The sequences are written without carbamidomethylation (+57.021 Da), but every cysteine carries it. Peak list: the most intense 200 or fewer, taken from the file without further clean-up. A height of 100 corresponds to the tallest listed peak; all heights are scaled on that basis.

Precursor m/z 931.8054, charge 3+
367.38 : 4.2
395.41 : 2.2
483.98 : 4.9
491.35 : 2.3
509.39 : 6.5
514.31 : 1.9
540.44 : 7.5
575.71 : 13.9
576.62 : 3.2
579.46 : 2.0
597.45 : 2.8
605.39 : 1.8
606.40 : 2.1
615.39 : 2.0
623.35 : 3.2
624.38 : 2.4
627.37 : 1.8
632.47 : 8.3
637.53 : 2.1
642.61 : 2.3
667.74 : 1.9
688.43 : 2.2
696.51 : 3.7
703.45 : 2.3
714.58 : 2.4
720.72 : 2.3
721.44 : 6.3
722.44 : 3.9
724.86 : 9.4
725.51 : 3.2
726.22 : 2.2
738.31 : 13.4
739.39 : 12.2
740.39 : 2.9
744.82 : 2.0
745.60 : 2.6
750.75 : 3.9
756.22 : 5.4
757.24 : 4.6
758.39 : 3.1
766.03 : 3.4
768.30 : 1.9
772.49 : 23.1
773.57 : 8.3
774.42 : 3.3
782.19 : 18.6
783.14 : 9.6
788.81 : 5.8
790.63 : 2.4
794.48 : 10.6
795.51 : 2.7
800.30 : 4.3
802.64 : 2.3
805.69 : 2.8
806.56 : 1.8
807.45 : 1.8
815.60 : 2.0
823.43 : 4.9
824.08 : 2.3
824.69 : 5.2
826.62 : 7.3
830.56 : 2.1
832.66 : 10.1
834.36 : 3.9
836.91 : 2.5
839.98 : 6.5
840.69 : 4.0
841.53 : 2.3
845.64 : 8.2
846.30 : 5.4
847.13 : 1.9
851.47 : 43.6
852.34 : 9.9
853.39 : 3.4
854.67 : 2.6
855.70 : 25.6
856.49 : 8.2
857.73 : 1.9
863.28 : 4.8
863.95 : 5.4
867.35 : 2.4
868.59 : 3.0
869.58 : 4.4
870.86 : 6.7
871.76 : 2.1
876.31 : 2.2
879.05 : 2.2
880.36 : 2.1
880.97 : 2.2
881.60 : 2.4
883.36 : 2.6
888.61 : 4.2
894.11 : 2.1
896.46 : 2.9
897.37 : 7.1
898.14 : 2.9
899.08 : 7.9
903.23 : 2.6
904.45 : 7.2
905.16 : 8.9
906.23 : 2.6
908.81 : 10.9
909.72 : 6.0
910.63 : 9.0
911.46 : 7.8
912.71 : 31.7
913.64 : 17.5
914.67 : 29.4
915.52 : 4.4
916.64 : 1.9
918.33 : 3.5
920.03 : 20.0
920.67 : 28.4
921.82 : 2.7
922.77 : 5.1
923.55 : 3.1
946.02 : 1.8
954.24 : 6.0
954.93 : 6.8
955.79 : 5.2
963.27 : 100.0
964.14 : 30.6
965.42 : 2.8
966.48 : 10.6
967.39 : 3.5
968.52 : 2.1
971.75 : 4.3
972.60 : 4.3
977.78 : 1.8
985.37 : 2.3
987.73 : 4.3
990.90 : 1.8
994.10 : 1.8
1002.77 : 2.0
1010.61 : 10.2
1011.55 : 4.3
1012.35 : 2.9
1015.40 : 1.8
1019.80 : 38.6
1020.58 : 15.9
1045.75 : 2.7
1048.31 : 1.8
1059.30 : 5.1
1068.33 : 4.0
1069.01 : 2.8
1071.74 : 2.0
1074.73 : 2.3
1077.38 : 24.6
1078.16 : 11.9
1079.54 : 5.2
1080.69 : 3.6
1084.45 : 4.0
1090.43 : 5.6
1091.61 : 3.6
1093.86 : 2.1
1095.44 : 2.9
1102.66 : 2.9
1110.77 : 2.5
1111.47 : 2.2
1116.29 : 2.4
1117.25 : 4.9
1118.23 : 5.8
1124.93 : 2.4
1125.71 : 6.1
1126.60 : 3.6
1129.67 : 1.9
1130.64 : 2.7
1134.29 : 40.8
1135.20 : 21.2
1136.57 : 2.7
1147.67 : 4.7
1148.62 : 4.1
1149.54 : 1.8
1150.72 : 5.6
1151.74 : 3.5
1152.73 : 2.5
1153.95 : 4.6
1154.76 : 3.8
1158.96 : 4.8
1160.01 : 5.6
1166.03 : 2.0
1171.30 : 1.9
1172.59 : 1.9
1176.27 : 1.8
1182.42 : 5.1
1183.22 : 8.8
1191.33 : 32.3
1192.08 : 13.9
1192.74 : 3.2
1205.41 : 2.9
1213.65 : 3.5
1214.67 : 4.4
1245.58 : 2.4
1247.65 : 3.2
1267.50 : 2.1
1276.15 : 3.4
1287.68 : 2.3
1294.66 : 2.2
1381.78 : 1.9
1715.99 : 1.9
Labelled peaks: 491.35 y5, 772.49 y8, 966.48 y10, 1079.54 y11, 1150.72 y12, 575.71 y12^2, 632.47 y13^2, 724.86 y16^2, 782.19 y17^2, 855.70 y18^2, 912.71 y19^2, 963.27 y20^2, 1019.80 y21^2, 1077.38 y22^2, 1134.29 y23^2, 1191.33 y24^2, 794.48 y24^3, 869.58 b8, 1084.45 b10, 914.67 b18^2, 1010.61 y21-18^2, 738.31 b7-18, 851.47 y26^3 or b8-18, 773.57 y8+i, 967.39 y10+i, 1080.69 y11+i, 1151.74 y12+i
Peptide call: ELGLNNDITNM[+15.9949]NGGAIALGHPLAASGTR
Posterior probability: 99%
Alternative assignments: none close
Elemental formula: C116H193N37O41S
Theoretical neutral mass: 2792.3875 Da
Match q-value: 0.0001

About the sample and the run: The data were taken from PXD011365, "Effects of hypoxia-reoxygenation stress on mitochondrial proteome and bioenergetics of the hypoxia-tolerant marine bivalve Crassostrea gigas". The specimen is from Magallana gigas. Experimental condition: material: gill mitochondria; extract: phosphoprotein-enriched mitochondrial proteins. The protease used was trypsin. Fragment masses are of low resolution, good to about 0.5 m/z.